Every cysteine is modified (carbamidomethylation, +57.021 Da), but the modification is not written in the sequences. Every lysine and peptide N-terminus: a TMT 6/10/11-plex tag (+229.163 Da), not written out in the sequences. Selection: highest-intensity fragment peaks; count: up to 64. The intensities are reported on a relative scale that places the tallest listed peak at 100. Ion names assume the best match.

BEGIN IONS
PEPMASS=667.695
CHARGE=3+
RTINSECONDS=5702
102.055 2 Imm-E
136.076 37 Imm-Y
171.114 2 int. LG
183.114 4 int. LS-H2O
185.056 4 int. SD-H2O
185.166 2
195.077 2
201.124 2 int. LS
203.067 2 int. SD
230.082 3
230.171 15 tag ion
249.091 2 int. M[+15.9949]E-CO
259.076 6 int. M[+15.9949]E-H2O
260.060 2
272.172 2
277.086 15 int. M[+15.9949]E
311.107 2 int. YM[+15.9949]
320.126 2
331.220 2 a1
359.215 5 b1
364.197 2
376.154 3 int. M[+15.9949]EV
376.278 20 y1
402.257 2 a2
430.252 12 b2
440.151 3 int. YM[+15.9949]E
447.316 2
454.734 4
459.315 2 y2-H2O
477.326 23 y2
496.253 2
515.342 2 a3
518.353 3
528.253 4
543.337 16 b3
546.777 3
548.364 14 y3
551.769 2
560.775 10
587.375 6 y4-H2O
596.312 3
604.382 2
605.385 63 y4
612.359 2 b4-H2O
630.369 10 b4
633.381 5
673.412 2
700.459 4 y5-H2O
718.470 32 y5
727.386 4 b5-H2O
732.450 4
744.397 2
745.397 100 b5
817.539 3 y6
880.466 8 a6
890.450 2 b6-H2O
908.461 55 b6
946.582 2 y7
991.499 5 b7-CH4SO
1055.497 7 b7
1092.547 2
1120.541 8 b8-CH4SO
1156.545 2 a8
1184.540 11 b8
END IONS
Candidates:
1. EALSDYM[+15.9949]EVLGATK: 0.99
Monoisotopic mass: 2000.0542 Da | Explained intensity: 89% | Cleavages seen: 13 of 13 | From protein: dTDP-4-dehydrorhamnose reductase (Dhaf_4467, B8FVR8) | Position in protein: 270-283 | Species: Desulfitobacterium hafniense

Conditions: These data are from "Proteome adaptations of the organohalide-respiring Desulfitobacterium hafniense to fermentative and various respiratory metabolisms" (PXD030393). Sample origin: Desulfitobacterium hafniense DCB-2. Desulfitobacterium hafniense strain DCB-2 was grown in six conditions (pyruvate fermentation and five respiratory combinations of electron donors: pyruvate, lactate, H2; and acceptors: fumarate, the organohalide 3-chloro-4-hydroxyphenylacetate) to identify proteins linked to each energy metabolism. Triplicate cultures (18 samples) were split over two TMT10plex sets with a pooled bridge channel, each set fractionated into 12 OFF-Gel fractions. Sample details: strain: DCB-2; material: cells; extract: OFF-Gel peptide fraction; fraction: 01. The proteins underwent trypsin digestion. Mass spectrometer Orbitrap Fusion Lumos, fragmentation HCD.